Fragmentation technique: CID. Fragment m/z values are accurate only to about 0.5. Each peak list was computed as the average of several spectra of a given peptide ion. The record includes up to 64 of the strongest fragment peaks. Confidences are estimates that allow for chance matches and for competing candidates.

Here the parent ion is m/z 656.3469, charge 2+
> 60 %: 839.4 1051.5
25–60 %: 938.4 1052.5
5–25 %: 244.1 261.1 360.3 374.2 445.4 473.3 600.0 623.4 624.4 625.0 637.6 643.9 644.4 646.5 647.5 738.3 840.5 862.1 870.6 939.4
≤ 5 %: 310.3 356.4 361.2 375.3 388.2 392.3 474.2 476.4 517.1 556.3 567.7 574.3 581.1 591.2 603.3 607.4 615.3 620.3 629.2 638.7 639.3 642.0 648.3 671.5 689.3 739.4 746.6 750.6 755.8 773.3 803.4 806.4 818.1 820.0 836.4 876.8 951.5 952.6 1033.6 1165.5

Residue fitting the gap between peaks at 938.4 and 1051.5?
Spacing 113.1 -> leucine or isoleucine (L/I), residue mass 113.1.

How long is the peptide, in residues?
Its length is 11 residues.

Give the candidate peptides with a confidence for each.
LM[Oxidation]LVTDFDTLK
Estimated probability: 99%

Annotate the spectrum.
ion	m/z
y_4	476.4
y_5 +F	623.4
y_6 +D	738.3
y_7 +T	839.4
y_8 +V	938.4
y_9 +L	1051.5
y_10^2 +M[Oxidation]	600.0
b_2 +LM[Oxidation]	261.1
b_3 +L	374.2
b_4 +V	473.3
b_5 +T	574.3
b_6 +D	689.3
b_7 +F	836.4
b_8 +D	951.5
b_9 +T	1052.5
b_10 +L	1165.5
y_9-18	1033.6
b_2-17	244.1
b_5-18	556.3
a_4	445.4
p-18^2	647.5
b_3 iso1	375.3
b_4 iso1	474.2
y_6 iso1	739.4
y_7 iso1	840.5
y_8 iso1	939.4

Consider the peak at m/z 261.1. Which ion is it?
The peak at m/z 261.1 belongs to b_2, i.e. the first 2 residues (LM), charge 1+.

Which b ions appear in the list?
b2, b3, b4, b5, b6, b7, b8, b9 and b10.

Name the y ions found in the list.
y4, y5, y6, y7, y8, y9 and y10.

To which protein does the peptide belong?
Nicotinamide riboside kinase (nrk1, Q9C0W1), residues 141 to 151.